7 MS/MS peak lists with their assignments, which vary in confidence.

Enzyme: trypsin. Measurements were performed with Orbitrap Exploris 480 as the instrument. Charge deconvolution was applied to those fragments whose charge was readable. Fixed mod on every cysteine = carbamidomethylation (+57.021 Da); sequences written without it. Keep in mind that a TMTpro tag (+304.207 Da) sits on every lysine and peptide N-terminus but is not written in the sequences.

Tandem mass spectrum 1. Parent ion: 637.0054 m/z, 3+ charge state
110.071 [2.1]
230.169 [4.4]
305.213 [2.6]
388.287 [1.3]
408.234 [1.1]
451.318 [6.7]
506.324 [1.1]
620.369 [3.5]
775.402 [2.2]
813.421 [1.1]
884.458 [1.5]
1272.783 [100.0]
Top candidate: FAHDLHAYFVTGAR
Confidence in the match: 60%
Other contenders: another sequence or form (40%)
Matched peaks: immonium H = 110.071; whole tag = 305.213; b4 = 775.402; y7 = 813.421; y8 = 884.458

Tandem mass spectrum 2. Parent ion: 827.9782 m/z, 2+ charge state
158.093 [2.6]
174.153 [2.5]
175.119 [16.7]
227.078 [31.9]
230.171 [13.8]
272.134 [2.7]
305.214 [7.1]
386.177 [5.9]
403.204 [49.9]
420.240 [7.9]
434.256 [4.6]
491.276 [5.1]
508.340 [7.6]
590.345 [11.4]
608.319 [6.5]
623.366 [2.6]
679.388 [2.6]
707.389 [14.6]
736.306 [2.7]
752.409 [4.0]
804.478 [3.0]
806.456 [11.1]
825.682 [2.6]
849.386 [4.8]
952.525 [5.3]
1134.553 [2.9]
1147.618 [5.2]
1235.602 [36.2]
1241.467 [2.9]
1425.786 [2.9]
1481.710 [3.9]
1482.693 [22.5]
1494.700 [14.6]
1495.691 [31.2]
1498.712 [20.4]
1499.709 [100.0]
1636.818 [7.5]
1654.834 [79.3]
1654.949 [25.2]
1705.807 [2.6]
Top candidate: EGVITVEDGK
Confidence in the match: 90%
Matched peaks: whole tag = 305.214; b1 = 434.256; b2 = 491.276; y2 = 508.340; b3 = 590.345; y3 = 623.366; y4 = 752.409; b5 = 804.478; y6 = 952.525; b8 = 1147.618; precursor = 1654.949

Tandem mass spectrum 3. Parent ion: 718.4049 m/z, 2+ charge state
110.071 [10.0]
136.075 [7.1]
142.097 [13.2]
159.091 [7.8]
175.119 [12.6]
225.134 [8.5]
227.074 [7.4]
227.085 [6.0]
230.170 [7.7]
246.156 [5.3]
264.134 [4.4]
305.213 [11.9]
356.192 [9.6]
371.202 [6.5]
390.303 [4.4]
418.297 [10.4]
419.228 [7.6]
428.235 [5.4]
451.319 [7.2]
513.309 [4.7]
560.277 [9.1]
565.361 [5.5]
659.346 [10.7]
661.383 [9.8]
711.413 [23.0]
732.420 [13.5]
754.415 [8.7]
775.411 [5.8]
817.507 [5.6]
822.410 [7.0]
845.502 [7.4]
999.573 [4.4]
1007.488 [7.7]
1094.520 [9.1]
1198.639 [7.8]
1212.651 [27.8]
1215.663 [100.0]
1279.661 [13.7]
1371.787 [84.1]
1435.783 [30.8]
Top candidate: LQDAIM(ox)APTR
Confidence in the match: 90%
Matched peaks: y1 = 175.119; whole tag = 305.213; y3-NH3 = 356.192; a1 = 390.303; b1 = 418.297; b3 = 661.383; y7-CH4SO = 711.413; b4 = 732.420; y7 = 775.411; a5 = 817.507; b5 = 845.502; b7-CH4SO = 999.573; precursor = 1435.783

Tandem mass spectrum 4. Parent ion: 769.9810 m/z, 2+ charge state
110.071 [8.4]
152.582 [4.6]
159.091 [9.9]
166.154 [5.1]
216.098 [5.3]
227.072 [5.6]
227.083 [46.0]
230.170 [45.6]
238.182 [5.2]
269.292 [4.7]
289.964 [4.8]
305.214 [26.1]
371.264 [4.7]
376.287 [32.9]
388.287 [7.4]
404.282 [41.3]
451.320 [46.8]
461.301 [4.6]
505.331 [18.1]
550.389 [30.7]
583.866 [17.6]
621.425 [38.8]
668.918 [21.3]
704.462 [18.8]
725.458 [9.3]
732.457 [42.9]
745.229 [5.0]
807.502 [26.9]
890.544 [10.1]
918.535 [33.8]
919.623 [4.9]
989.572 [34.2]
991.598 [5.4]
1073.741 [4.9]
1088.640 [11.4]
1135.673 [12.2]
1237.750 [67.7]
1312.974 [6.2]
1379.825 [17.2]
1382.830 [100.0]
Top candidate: VTNLWAVK
Confidence in the match: 99%
Matched peaks: immonium W = 159.091; int. TN = 216.098; whole tag = 305.214; a1 = 376.287; b1 = 404.282; y1 = 451.320; b2 = 505.331; y2 = 550.389; y3 = 621.425; a4 = 704.462; b4 = 732.457; y4 = 807.502; a5 = 890.544; b5 = 918.535; b6 = 989.572; b7 = 1088.640; y7 = 1135.673

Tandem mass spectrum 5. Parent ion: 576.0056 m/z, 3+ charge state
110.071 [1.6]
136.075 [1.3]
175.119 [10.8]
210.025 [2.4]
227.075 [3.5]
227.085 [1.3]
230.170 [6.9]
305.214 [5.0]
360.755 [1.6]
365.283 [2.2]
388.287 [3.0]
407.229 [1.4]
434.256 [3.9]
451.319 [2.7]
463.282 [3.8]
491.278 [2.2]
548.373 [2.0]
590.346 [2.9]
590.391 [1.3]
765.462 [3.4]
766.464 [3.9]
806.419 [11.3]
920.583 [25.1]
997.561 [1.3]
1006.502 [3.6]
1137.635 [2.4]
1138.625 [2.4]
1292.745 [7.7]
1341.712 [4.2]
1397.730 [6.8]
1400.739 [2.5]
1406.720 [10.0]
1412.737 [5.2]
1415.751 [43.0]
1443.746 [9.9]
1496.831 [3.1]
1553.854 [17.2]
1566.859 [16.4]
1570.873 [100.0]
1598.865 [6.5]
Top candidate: EGVTDAELKR
Confidence in the match: 99%
Matched peaks: y1 = 175.119; whole tag = 305.214; y3^2+ = 360.755; b1 = 434.256; a2 = 463.282; b2 = 491.278; b3 = 590.346; y2-NH3 = 590.391; b5 = 806.419; y5 = 920.583; b7 = 1006.502; y9 = 1292.745

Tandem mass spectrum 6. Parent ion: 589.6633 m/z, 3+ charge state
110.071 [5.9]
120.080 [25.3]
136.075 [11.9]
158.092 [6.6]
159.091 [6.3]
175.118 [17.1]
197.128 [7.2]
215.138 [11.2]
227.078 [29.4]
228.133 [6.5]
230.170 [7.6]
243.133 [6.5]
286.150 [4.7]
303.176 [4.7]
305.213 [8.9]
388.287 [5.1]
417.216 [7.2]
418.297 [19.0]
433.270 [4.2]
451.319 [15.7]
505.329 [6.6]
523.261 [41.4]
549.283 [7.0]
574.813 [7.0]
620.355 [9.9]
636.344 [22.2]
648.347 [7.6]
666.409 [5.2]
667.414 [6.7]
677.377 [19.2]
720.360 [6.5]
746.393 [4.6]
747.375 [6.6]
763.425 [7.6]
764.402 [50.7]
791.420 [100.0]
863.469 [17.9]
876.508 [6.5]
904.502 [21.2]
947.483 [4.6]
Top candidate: LSDGNLVQLGYGAR
Confidence in the match: 99%
Matched peaks: immonium Y = 136.075; y1-NH3 = 158.092; y1 = 175.118; int. NL = 228.133; y3-NH3 = 286.150; y3 = 303.176; whole tag = 305.213; b1 = 418.297; b2 = 505.329; y5 = 523.261; b3 = 620.355; y6 = 636.344; b4 = 677.377; y7-NH3 = 747.375; a5 = 763.425; y7 = 764.402; b5 = 791.420; y8 = 863.469; a6 = 876.508; b6 = 904.502

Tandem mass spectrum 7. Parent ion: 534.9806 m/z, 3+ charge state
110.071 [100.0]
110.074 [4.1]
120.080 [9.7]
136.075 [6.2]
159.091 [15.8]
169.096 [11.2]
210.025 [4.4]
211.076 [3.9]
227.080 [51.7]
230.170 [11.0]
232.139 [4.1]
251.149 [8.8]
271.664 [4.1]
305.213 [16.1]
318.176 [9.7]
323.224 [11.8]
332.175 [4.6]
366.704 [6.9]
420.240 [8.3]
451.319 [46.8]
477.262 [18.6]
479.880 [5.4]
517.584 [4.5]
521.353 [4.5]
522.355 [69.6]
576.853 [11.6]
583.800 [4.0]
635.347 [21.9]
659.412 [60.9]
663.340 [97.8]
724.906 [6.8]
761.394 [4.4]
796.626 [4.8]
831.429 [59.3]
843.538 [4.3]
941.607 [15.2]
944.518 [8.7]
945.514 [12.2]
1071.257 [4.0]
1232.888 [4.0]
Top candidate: DGWPALHAK
Confidence in the match: 99%
Matched peaks: immonium H = 110.071; immonium W = 159.091; int. PA = 169.096; int. LH = 251.149; whole tag = 305.213; b1 = 420.240; y1 = 451.319; b2 = 477.262; y2 = 522.355; a3 = 635.347; y3 = 659.412; b3 = 663.340; b5 = 831.429; y5 = 843.538; b6 = 944.518